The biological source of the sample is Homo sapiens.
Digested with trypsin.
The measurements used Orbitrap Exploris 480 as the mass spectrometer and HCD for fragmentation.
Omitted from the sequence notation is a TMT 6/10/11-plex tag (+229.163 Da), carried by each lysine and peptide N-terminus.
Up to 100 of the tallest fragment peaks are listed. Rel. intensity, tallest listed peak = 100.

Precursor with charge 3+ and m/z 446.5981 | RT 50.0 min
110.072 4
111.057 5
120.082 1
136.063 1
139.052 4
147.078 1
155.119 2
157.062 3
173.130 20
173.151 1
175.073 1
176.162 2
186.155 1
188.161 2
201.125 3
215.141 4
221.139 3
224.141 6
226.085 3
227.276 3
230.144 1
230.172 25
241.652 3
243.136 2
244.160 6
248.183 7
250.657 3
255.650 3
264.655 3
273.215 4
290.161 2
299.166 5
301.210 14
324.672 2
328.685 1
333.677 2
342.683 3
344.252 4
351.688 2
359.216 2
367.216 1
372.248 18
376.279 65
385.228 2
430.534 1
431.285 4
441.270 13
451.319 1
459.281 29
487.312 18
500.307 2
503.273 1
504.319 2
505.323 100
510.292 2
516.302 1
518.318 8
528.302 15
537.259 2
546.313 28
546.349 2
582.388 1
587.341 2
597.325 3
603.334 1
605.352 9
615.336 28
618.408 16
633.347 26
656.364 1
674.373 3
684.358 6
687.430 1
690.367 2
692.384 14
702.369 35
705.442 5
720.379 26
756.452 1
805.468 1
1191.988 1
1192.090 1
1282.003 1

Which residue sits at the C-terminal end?
K, lysine.

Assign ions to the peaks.
int SS-CO = 147.078, int SS-H2O = 157.062, int SL-CO = 173.130, int SS = 175.073, int SL = 201.125, int LE-CO = 215.141, cleaved tag = 230.172, int LE = 243.136, y2-H2O++ = 244.160, a1 = 273.215, b1 = 301.210, a2 = 344.252, b2 = 372.248, y1 = 376.279, a3 = 431.285, b3-H2O = 441.270, b3 = 459.281, y2-H2O = 487.312, y2 = 505.323, y8-H2O++ = 510.292, a4 = 518.318, b4-H2O = 528.302, b4 = 546.313, a5 = 605.352, b5-H2O = 615.336, y3 = 618.408, b5 = 633.347, y4-H2O = 687.430, a6 = 692.384, b6-H2O = 702.369, y4 = 705.442, b6 = 720.379

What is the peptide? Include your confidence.
* AASSSSLEK - 0.99

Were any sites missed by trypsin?
No missed sites.

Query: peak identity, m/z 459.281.
m/z 459.281 is b3: the first 3 residues (AAS), charge 1+.

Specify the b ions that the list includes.
b1, b2, b3, b4, b5 and b6.